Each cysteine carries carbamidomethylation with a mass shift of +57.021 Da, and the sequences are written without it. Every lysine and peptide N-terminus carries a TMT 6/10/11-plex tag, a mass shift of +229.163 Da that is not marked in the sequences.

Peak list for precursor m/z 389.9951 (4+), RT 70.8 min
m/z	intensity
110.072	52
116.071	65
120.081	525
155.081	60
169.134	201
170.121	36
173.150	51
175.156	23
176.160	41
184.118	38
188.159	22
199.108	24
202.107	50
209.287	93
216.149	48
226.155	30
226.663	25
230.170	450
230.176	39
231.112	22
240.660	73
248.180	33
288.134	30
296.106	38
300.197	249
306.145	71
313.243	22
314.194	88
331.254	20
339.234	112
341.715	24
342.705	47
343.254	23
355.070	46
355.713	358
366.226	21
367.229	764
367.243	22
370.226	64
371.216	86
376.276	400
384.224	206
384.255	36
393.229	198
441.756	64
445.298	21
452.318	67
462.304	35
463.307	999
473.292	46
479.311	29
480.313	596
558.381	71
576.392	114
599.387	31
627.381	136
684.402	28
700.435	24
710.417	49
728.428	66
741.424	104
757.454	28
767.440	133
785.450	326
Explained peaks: y1 +K (376.28), y2 +S (463.31), y3 +L (576.39), b1 +H (367.23), b1++ (184.12), b2 +L (480.31), b2++ (240.66), b3 +F (627.38), b3++ (314.19), b4 +T (728.43), b5 +G (785.45), b5++ (393.23), b6++ +P (441.76), y2-H2O (445.30), y3-H2O (558.38), b2-H2O (462.30), b4-H2O (710.42), b4-H2O++ (355.71), b5-H2O (767.44), b5-H2O++ (384.22), a1 (339.23), a2 (452.32), a3 (599.39), a4 (700.44), a5 (757.45), int(GP) (155.08), int(FTG-H2O) (288.13), int(FTG) (306.15), Imm-H (110.07), Imm-F (120.08), cleaved tag (230.17)
Likeliest peptide: HLFTGPVLSK
Match confidence: confident
Modifications: only the fixed ones; Formula: C68[13C]8H123N15[15N]2O17; Calculated mass: 1555.9492 Da; Bond coverage: 9 of 9; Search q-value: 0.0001; From protein: Fumarylacetoacetase (FAH, P16930); Position in protein: 48-57; Organism: Homo sapiens; Precursor neutral mass: 1555.951 Da

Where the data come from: The origin of the sample is Homo sapiens. The sample: run type: fraction series; material: cells; fraction: 8. Protein cleavage by trypsin. How were the spectra acquired? On Q Exactive HF, using HCD.